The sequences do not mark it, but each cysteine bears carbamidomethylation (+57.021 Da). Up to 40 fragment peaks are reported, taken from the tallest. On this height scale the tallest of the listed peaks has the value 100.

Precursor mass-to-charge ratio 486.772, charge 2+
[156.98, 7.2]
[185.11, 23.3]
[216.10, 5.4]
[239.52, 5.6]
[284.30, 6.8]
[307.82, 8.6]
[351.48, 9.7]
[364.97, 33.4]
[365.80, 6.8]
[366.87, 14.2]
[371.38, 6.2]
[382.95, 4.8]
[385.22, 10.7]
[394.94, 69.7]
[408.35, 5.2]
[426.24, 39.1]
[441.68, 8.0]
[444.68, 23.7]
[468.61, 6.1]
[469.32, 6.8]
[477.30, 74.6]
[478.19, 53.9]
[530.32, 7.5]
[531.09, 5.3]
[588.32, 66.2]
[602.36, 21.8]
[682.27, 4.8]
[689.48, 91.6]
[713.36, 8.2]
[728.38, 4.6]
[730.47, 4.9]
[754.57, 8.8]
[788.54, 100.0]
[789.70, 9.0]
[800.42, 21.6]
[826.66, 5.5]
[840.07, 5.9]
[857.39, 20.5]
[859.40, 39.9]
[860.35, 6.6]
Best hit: LAVTGESPAK [0.99]
Theoretical neutral mass: 971.5288 Da; Share of listed intensity explained: 59%; Cleavages seen: 4 of 9; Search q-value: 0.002; Protein: Inorganic pyrophosphatase (M408DRAFT_20832, A0A0C3BJG8); Protein's organism: Serendipita vermifera; Neutral mass: 971.529 Da; Residues the ladder does not order: G5-K10
Fragment matches:
156.98: a2
185.11: b2
284.30: b3
385.22: b4
394.94: y8^2
477.30: precursor-18^2
588.32: y6
689.48: y7
788.54: y8
789.70: y8 13C
859.40: y9
860.35: y9 13C

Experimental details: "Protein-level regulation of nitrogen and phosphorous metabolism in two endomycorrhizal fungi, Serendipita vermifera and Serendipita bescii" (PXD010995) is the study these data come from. Source species: Serendipita vermifera MAFF 305830. Experimental condition: method: 2D LC-MS/MS, LTQ Orbitrap. Digested with trypsin. Fragment masses are of low resolution, good to about 0.5 m/z.